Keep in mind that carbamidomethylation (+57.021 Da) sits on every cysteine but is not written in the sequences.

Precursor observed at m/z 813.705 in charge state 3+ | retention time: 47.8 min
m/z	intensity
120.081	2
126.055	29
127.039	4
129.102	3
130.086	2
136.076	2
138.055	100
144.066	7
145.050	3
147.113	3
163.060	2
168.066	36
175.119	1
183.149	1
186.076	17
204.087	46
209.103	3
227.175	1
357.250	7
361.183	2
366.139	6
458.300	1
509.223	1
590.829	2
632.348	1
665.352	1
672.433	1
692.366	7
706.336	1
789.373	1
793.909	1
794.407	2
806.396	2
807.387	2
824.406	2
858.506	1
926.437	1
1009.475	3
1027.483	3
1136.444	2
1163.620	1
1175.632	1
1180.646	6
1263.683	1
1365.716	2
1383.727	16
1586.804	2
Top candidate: HAN[+1257.4494]WTLTPLK selected as M+1
Estimated probability: 90%
PTMs: an N-glycan of composition HexNAc3Hex4 on N3
Chemical formula: C103H164N18O49
Calculated monoisotopic mass: 2437.0895 Da
Bond coverage: 6 of 9
Measured neutral mass: 2438.093 Da (M+1 peak)
Stretches of unproven order: H1-A2, T5-L6, P8-L9
Matched peaks: {"129.102": "y1-H2O", "130.086": "y1-NH3", "138.055": "HexNAc fragment oxonium", "144.066": "HexNAc fragment oxonium", "147.113": "y1", "168.066": "HexNAc-2H2O oxonium", "186.076": "HexNAc-H2O oxonium", "204.087": "HexNAc oxonium", "209.103": "b2", "357.250": "y3", "366.139": "HexHexNAc oxonium", "458.300": "y4", "509.223": "b4", "590.829": "Y0++", "672.433": "y6", "692.366": "Y1++", "706.336": "b6-NH3", "793.909": "Y2++", "794.407": "Y2++ M+1", "806.396": "b7-H2O", "807.387": "b7-NH3", "824.406": "b7", "858.506": "y7", "1180.646": "Y0", "1383.727": "Y1", "1586.804": "Y2"}

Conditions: enzyme=trypsin. Mass spectrometer used: Q Exactive.